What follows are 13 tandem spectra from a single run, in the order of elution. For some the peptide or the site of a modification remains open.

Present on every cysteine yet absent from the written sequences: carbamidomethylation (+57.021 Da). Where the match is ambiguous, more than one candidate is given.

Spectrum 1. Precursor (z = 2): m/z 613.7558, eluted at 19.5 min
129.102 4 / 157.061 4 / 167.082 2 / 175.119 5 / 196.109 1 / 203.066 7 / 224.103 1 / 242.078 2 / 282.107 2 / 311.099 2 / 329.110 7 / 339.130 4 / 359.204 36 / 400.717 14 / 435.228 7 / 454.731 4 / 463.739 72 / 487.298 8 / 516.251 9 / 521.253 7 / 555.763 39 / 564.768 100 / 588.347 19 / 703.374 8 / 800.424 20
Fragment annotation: y1 (175.119), b2 (203.066), b3-H2O (242.078), b4-H3PO4 (329.110), y3 (359.204), y7++ (400.717), y8-H3PO4++ (435.228), y9-H3PO4++ (463.739), y4 (487.298), y10-H3PO4++ (521.253), prec-H3PO4++ (564.768), y5 (588.347), y6 (703.374), y7 (800.424)
Ranked matches: {"SDGS(ph)PDTKPSR": 0.99}
Elemental formula: C45H76N15O23P
Intensity explained: 81%
Protein's organism: Homo sapiens
Termini: one end was not made by the enzyme
Residues the ladder does not order: S1-D2, G3-S4, P9-S10

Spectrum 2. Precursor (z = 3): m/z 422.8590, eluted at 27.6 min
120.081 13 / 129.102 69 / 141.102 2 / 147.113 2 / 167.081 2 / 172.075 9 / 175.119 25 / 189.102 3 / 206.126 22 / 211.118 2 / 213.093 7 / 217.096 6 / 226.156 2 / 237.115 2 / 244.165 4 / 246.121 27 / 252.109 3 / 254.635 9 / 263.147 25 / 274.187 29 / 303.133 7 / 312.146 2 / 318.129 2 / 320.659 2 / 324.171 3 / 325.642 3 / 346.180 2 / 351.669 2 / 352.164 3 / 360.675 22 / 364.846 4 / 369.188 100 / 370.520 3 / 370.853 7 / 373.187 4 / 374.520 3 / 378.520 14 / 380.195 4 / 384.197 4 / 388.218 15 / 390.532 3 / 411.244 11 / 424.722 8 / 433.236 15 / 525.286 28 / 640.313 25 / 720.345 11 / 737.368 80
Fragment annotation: immonium F (120.081), y1 (175.119), y3++ (206.126), int(KP) (226.156), int(NH) (252.109), y4-NH3++ (254.635), y4++ (263.147), y2 (274.187), y5-NH3++ (312.146), y5++ (320.659), y6-NH3++ (360.675), y6++ (369.188), y3 (411.244), y7-NH3++ (424.722), y7++ (433.236), y4 (525.286), y5 (640.313), y6-NH3 (720.345), y6 (737.368)
Ranked matches: {"SS(ph)FKPDNHVR": 0.50, "S(ph)SFKPDNHVR": 0.50}
Same sequence; the site is what is uncertain.
Protein's organism: Homo sapiens

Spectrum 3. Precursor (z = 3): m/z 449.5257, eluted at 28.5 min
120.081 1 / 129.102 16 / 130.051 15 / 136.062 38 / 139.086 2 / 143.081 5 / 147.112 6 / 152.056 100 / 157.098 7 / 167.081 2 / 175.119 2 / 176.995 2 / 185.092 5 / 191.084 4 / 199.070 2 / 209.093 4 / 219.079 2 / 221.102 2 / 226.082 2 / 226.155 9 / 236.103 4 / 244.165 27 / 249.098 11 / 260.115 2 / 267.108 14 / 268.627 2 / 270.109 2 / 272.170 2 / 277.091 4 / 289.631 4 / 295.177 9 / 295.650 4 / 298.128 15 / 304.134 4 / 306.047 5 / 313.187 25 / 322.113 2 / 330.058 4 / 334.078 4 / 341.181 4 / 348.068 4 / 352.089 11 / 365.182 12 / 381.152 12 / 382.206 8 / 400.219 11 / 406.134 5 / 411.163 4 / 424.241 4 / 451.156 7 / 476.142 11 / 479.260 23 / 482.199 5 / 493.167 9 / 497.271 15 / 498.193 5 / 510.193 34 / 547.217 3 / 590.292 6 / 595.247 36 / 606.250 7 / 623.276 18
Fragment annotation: y1-H2O (129.102), y1 (147.112), y3-H3PO4++ (157.098), b2-H2O (226.082), y2-H2O (226.155), y2 (244.165), y5++ (298.128), y3-H3PO4 (313.187), int(PSS(ph)-H2O) (334.078), int(PSS(ph)) (352.089), b3 (381.152), y4-H3PO4 (400.219), y3 (411.163), a4 (482.199), b4-NH3 (493.167), y5-H3PO4 (497.271), y4 (498.193), b4 (510.193), y5 (595.247), b5-NH3 (606.250), b5 (623.276)
Ranked matches: {"NEHELEPSS(ph)PK": 0.98}
Elemental formula: C53H84N15O24P
Intensity explained: 45%
Protein's organism: Homo sapiens
Termini: one end was not made by the enzyme
Residues the ladder does not order: N1-H3

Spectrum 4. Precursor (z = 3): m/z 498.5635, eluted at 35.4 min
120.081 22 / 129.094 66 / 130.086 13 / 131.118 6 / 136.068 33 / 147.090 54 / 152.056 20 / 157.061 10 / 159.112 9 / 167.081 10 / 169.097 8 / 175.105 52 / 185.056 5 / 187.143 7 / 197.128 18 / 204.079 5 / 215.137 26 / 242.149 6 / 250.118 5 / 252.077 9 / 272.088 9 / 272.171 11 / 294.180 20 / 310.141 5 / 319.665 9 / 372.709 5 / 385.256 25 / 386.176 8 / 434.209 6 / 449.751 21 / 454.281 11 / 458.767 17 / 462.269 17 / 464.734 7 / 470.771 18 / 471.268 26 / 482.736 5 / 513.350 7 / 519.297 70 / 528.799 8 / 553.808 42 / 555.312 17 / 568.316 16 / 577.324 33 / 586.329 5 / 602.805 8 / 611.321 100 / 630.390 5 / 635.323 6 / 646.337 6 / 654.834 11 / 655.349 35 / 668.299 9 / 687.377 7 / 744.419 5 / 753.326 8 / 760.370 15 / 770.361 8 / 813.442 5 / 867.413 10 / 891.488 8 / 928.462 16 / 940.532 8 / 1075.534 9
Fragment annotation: immonium F (120.081), y1-NH3 (130.086), b2-H2O (157.061), b3-H2O (272.088), y2 (294.180), y4 (462.269), y8++ (470.771), y9++ (519.297), y10-H3PO4++ (553.808), y11-H3PO4++ (611.321), y12-H3PO4++ (654.834), y6 (687.377), y8 (940.532)
Ranked matches: {"SSDS(ph)PPRPQPAFK": 0.99}
Elemental formula: C62H97N18O23P
Intensity explained: 32%
Protein's organism: Homo sapiens
Termini: one end was not made by the enzyme
Residues the ladder does not order: S1-S4, P6-R7, P8-Q9, P10-A11, F12-K13

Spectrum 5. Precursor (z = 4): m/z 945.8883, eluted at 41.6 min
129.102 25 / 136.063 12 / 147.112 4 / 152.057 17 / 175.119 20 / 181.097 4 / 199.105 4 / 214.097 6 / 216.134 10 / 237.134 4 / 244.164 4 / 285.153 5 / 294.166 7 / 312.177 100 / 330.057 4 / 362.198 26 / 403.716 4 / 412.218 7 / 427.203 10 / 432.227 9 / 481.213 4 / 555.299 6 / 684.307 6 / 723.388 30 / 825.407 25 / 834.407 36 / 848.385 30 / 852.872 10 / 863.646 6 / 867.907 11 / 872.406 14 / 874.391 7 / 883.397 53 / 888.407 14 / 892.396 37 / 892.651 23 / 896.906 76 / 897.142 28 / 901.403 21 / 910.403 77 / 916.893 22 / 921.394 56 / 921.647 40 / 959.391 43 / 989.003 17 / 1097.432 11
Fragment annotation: y1 (175.119), b2-NH3 (199.105), b2 (216.134), b3-H2O (285.153), y2-H2O (294.166), y2 (312.177), y6++ (362.198), y7-H3PO4++ (403.716), int(PAKD) (412.218), y3 (427.203), b4-H2O (432.227), y8++ (481.213), y4 (555.299), y13-H3PO4++ (684.307), y6 (723.388), b17-H3PO4++ (883.397), y17-H3PO4++ (910.403), prec-H3PO4++++ (921.394), prec-H3PO4++++ isotope (921.647), y17++ (959.391)
Ranked matches: {"KSSFNVS(ph)DVARPEAAGS(ph)PPEEGGCTEGT(ph)PAKDHR": 0.40, "KSS(ph)FNVSDVARPEAAGS(ph)PPEEGGCTEGT(ph)PAKDHR": 0.30, "KS(ph)SFNVSDVARPEAAGS(ph)PPEEGGCTEGT(ph)PAKDHR": 0.05}
Same sequence; the site is what is uncertain.

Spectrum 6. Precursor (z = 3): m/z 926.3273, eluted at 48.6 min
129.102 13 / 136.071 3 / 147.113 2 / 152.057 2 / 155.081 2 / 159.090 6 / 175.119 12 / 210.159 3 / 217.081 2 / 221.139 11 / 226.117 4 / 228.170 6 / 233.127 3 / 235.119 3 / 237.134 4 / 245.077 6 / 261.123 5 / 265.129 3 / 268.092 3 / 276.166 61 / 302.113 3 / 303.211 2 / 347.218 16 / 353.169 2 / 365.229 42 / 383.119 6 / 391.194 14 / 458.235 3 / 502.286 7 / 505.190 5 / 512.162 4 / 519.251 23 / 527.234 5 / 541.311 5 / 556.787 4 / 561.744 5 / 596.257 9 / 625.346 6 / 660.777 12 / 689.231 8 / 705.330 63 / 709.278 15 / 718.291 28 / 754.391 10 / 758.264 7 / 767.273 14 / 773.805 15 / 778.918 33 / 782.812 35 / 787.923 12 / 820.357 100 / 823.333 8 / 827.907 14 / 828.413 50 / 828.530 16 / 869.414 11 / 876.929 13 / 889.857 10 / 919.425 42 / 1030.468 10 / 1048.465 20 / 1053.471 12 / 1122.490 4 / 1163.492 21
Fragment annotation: immonium W (159.090), y1 (175.119), b2-H2O (210.159), int(DT) (217.081), b2 (228.170), int(PY-CO) (233.127), int(HP) (235.119), int(VH) (237.134), int(ED) (245.077), int(PY) (261.123), y2 (276.166), int(DW) (302.113), b3-H2O (347.218), y5++ (353.169), b3 (365.229), y3 (391.194), int(PYED) (505.190), y4 (519.251), b9-H3PO4++ (527.234), b5 (625.346), y5 (705.330), b6 (754.391), y6 (820.357), b7 (869.414), y7 (919.425), y8 (1048.465), b9-H3PO4 (1053.471), y9 (1163.492)
Ranked matches: {"KVHPYEDS(ph)DS(ph)S(ph)EDEVDWQDTR": 0.98}
Elemental formula: C106H156N29O53P3
Intensity explained: 56%
Protein's organism: Homo sapiens
Residues the ladder does not order: K1-V2, P4-Y5, S8-E12

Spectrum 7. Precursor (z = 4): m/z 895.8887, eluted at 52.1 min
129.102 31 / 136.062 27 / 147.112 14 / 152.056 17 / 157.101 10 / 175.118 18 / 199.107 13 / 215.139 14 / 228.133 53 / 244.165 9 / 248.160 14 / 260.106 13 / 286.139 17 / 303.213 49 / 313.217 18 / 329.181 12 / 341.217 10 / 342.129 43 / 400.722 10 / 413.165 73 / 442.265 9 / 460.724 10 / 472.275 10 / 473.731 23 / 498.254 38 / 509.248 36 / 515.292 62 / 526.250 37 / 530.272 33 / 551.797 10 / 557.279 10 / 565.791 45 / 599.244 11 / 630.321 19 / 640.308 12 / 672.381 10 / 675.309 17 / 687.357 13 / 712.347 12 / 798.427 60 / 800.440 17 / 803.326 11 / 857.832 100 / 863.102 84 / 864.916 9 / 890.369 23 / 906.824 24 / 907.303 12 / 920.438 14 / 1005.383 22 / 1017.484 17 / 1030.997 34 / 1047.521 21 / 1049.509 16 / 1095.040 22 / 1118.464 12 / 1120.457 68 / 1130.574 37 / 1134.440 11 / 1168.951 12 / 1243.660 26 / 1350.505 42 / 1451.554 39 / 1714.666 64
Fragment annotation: y1 (175.118), y2 (303.213), int(PED) (342.129), b8++ (400.722), int(PEDA) (413.165), y4 (515.292), int(PEDAI) (526.250), b10++ (530.272), b11-NH3++ (557.279), b11++ (565.791), y5 (630.321), b7 (672.381), b8 (800.440), y15-H3PO4++ (857.832), y15++ (906.824), y9 (1118.464), y20-H3PO4++ (1120.457), b11 (1130.574), b12 (1243.660), y15-H3PO4 (1714.666)
Ranked matches: {"LPHAPGVQMQAIPEDAIPEES(ph)GDEDEDDPDKR": 0.90}
Elemental formula: C146H227N40O61PS
Intensity explained: 45%
Protein's organism: Homo sapiens
Termini: one end was not made by the enzyme
Residues the ladder does not order: L1-V7, M9-Q10, P13-I17, P18-D23, E24-D27, P29-D30

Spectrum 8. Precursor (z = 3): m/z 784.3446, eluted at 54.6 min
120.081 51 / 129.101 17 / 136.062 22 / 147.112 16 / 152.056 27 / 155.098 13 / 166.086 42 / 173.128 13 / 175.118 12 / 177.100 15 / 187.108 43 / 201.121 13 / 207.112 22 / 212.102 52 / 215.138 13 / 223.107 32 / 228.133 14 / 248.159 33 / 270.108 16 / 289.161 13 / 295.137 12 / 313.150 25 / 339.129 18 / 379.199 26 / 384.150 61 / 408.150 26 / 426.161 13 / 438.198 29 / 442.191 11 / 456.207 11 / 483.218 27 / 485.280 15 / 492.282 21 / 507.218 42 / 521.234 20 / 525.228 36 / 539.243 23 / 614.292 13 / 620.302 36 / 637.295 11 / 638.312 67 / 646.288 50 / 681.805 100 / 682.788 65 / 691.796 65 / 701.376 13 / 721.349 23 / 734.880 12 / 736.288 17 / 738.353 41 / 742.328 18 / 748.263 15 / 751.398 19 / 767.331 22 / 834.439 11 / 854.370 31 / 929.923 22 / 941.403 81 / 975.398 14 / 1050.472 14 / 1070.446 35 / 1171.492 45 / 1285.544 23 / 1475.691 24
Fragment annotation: y1-H2O (129.101), y1 (147.112), a2 (173.128), b2 (201.121), y2 (248.159), int(TPN-H2O) (295.137), int(TPN) (313.150), y3 (379.199), int(PNTE) (442.191), b5-H3PO4 (456.207), y4 (492.282), y12-H2O++ (682.788), y12++ (691.796), b7-H2O (736.288), y7 (854.370), y8 (941.403), y9 (1070.446), y10 (1171.492), y11 (1285.544)
Ranked matches: {"LSS(ph)DATVLTPNTESSCDLMTK as its M+1 isotope": 0.75, "LSSDAT(ph)VLTPNTESSCDLMTK as its M+1 isotope": 0.10, "LS(ph)SDATVLTPNTESSCDLMTK as its M+1 isotope": 0.10}
Same sequence; the site is what is uncertain.
Protein's organism: Homo sapiens

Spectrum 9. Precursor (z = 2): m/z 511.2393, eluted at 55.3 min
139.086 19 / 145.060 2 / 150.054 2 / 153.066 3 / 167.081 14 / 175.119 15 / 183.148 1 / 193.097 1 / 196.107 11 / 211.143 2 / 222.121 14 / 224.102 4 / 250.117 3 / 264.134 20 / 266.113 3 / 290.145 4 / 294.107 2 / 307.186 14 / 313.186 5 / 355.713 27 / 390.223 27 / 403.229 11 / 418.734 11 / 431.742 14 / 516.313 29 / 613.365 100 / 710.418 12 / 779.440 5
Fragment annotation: b2 (145.060), y1 (175.119), b3-H2O (224.102), y5++ (307.186), y7-H3PO4++ (390.223), y4 (516.313), y5 (613.365), y7-H3PO4 (779.440)
Ranked matches: {"GSPS(ph)PVELR": 0.90, "GSS(ph)PPVELR": 0.05}
The order of two neighbouring residues is in doubt.
Elemental formula: C40H69N12O17P
Intensity explained: 53%
Protein's organism: Homo sapiens
Termini: one end was not made by the enzyme
Residues the ladder does not order: G1-S2, P3-S4, V6-L8

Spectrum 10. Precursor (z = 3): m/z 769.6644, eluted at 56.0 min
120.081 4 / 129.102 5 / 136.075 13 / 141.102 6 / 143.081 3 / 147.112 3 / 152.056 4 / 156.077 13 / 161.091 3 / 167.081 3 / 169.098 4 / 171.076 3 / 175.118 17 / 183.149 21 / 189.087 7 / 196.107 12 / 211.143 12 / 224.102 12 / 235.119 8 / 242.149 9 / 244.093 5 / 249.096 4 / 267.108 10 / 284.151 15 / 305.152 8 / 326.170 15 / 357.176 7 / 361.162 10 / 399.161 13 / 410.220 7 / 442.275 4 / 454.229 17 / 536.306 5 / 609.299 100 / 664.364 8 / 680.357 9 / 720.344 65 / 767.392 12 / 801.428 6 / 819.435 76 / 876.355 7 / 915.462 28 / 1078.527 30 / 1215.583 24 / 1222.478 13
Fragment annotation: immonium Y (136.075), int(PA-CO) (141.102), y1 (156.077), a2 (161.091), int(PA) (169.098), b2-H2O (171.076), int(PL-CO) (183.149), b2 (189.087), int(PL) (211.143), int(LQ) (242.149), int(QD) (244.093), y2-NH3 (267.108), y5++ (305.152), int(PLD) (326.170), int(LQD) (357.176), y3 (399.161), y7++ (410.220), int(PLDQ) (454.229), int(PLPLD) (536.306), y5 (609.299), int(PLPLDQ) (664.364), y7-H2O (801.428), y7 (819.435), b8 (876.355), b11-H3PO4 (1222.478)
Ranked matches: {"STLQDSDEYS(ph)NPAPLPLDQH": 0.85}
Elemental formula: C95H144N25O40P
Intensity explained: 59%
Protein's organism: Homo sapiens
Termini: one end was not made by the enzyme
Residues the ladder does not order: S1-T2, L3-E8, Y9-A13, P14-L15, P16-L17, D18-Q19

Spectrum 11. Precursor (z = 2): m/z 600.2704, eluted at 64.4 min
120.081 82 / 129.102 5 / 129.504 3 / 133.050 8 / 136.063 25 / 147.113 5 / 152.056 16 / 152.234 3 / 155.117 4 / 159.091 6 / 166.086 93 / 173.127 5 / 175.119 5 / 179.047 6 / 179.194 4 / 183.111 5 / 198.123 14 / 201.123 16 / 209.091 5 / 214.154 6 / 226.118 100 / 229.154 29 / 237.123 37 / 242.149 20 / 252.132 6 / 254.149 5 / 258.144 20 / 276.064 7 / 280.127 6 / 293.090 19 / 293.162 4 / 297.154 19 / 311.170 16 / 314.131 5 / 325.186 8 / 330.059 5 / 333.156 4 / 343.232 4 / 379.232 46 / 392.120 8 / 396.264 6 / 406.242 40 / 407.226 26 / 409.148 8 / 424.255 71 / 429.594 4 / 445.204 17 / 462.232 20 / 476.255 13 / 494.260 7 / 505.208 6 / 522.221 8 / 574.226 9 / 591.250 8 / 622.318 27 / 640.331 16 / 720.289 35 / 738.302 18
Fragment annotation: immonium F (120.081), y1 (166.086), int(IS-CO) (173.127), int(IS-H2O) (183.111), int(PQ-CO) (198.123), int(IS) (201.123), a2 (214.154), int(PQ) (226.118), y2 (237.123), b2 (242.149), int(PQA) (297.154), b3-H3PO4 (311.170), int(SEP) (314.131), b3-NH3 (392.120), b3 (409.148), b4-H3PO4 (424.255), y4-NH3 (445.204), y4 (462.232), b4-NH3 (505.208), b5-H2O (591.250), b6-H3PO4 (640.331), b6-H2O (720.289), b6 (738.302)
Ranked matches: {"QIS(ph)ISEPQAF": 0.99}
Elemental formula: C50H79N12O20P
Intensity explained: 61%
Protein's organism: Homo sapiens
Termini: one end was not made by the enzyme
Residues the ladder does not order: Q1-I2, I4-E6, P7-Q8

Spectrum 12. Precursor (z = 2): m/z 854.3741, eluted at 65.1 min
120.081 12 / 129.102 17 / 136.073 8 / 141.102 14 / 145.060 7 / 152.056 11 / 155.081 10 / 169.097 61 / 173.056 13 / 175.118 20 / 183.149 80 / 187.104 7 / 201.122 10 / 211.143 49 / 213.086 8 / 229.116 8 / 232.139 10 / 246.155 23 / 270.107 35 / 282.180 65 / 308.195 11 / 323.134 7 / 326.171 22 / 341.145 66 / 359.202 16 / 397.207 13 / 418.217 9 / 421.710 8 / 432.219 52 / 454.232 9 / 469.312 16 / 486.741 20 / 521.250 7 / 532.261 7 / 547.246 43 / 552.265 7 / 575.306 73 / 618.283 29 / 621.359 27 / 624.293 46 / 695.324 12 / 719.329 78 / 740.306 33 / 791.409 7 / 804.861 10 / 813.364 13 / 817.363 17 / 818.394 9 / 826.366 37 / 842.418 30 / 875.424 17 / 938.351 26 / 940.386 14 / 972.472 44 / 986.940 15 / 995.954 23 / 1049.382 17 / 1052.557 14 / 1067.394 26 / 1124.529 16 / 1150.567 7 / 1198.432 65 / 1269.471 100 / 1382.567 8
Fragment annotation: immonium Y (136.073), y1 (175.118), a2 (201.122), b2 (229.116), y2 (232.139), int(PIA) (282.180), b3 (326.171), int(DPIA) (397.207), y3 (418.217), y4 (532.261), y5 (695.324), y11++ (740.306), y6 (938.351), y7-H2O (1049.382), y7 (1067.394), y8 (1198.432), y9 (1269.471), y10 (1382.567)
Ranked matches: {"IDPIAMEY(ph)YNWGR": 0.90}
Elemental formula: C75H107N18O24PS
Intensity explained: 29%
Protein's organism: Homo sapiens
Termini: one end was not made by the enzyme
Residues the ladder does not order: I1-D2

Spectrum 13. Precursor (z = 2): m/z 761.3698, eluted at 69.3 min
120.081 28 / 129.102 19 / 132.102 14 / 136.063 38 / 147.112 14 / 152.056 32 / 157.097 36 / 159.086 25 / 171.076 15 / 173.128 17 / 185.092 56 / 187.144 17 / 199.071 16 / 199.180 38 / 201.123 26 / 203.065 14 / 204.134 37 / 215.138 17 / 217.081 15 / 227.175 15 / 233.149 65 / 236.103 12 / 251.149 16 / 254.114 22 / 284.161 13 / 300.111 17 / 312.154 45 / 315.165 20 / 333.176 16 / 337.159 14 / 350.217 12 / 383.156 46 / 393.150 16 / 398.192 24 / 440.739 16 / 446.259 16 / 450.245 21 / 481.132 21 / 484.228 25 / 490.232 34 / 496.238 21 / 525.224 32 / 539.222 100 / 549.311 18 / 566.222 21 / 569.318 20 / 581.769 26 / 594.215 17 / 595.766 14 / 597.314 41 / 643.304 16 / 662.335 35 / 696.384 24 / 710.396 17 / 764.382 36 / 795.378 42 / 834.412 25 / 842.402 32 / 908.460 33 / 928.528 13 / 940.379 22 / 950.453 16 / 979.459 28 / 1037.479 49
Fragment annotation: immonium F (120.081), y1 (132.102), a2 (157.097), b2 (185.092), y2-H2O (215.138), y2 (233.149), b3-H3PO4 (254.114), int(AQH) (337.159), int(HIV) (350.217), b4-H3PO4 (383.156), int(AQHI) (450.245), b4 (481.132), int(FAQH) (484.228), b9-H3PO4++ (490.232), b5-H3PO4 (496.238), b9++ (539.222), a5 (566.222), b5 (594.215), b10++ (595.766), b6-H3PO4 (643.304), b8-H3PO4 (842.402), y8 (928.528), b8 (940.379), b9-H3PO4 (979.459)
Ranked matches: {"SPS(ph)ELFAQHIVTI": 0.85, "S(ph)PSELFAQHIVTI": 0.15}
Same sequence; the site is what is uncertain.
Elemental formula: C66H105N16O23P
Intensity explained: 42%
Protein's organism: Homo sapiens
Termini: one end was not made by the enzyme
Residues the ladder does not order: S1-P2, S3-E4, F6-Q8

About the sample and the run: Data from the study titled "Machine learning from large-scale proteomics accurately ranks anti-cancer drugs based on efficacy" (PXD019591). Organism: Homo sapiens. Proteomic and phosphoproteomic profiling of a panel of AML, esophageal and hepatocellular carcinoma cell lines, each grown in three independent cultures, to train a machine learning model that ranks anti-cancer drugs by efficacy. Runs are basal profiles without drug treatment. The sample: material: cancer cell line. Protein digestion was performed with trypsin. The peptides were measured on Q Exactive Plus.